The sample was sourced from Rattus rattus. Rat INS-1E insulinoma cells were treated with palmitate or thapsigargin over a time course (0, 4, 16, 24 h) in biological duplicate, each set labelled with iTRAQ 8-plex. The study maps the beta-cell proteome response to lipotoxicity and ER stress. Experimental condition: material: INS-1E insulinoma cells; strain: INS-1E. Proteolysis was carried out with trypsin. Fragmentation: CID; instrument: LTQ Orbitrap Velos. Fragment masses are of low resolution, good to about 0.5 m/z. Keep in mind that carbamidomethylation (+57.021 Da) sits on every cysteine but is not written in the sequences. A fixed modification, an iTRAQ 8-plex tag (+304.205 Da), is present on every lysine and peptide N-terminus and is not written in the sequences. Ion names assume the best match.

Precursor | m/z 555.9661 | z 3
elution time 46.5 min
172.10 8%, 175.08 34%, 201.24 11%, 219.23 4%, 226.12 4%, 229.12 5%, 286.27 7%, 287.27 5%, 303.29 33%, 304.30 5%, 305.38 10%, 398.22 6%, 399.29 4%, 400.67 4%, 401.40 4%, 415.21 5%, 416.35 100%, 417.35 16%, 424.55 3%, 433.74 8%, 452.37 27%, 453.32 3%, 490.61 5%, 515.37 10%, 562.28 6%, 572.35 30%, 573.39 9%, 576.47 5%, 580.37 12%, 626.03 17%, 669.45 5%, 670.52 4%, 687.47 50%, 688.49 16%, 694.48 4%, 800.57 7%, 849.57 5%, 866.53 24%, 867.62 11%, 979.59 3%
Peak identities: y1 at 175.08 | y2 at 303.29 | y3 at 416.35 | y4 at 515.37 | y5 at 572.35 | y6 at 687.47 | y7 at 800.57 | b1 at 452.37 | b2 at 580.37 | b3 at 694.48 | b5 at 866.53 | b6 at 979.59 | b8++ at 576.47 | b9++ at 626.03 | y2-NH3 at 286.27 | y6-H2O at 669.45 | b5-NH3 at 849.57 | y3 isotope at 417.35 | b1 isotope at 453.32 | y5 isotope at 573.39 | y6 isotope at 688.49 | b5 isotope at 867.62
Rank 1: FQNGDIDGVLQR, confident
PTMs: only the fixed ones
Elemental formula: C65[13C]7H116N21[15N]O23
Monoisotopic mass: 1664.8789 Da
Mass error: -1.4 ppm
Intensity explained: 81%
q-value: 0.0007
Protein match: 10-formyltetrahydrofolate dehydrogenase (Aldh1l2, A0A8I5ZRH3)